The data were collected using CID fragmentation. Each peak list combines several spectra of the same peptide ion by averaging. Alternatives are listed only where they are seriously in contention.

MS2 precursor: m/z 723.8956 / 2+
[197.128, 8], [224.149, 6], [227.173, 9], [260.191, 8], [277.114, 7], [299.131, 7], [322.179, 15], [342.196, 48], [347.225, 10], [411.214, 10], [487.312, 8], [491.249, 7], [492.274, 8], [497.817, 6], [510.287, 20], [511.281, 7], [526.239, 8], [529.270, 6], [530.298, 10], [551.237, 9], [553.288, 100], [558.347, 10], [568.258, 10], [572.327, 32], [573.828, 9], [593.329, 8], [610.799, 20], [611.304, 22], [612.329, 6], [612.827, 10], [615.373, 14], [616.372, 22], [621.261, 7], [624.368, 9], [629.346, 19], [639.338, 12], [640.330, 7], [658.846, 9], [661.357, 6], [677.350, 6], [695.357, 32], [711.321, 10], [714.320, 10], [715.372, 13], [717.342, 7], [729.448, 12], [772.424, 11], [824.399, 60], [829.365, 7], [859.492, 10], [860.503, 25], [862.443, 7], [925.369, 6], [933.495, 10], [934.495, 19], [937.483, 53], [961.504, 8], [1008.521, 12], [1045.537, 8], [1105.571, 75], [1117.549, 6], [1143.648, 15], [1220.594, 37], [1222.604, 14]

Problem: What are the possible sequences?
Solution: ILDPALEGQYSLK, 0.99

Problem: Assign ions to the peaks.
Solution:
553.288	y10^2+
1105.571	y10
824.399	y7
937.483	b9
342.196	b3
1220.594	y11
695.357	y6
611.304	y11^2+ M+1
510.287	b5
610.799	y11^2+
715.372	p-NH3^2+
1008.521	y9
347.225	y3
411.214	internal-PALE
227.173	b2
260.191	y2
492.274	b5-H2O
511.281	b5 M+1
677.350	y6-H2O

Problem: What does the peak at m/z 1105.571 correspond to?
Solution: At m/z 1105.571 the ion is y10, which denotes the last 10 residues (PALEGQYSLK), charge 1+.

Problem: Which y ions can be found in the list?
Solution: y2, y3, y6, y7, y9, y10 and y11.

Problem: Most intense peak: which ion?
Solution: The peak at m/z 553.288 belongs to y10^2+, i.e. the last 10 residues (PALEGQYSLK), charge 2+.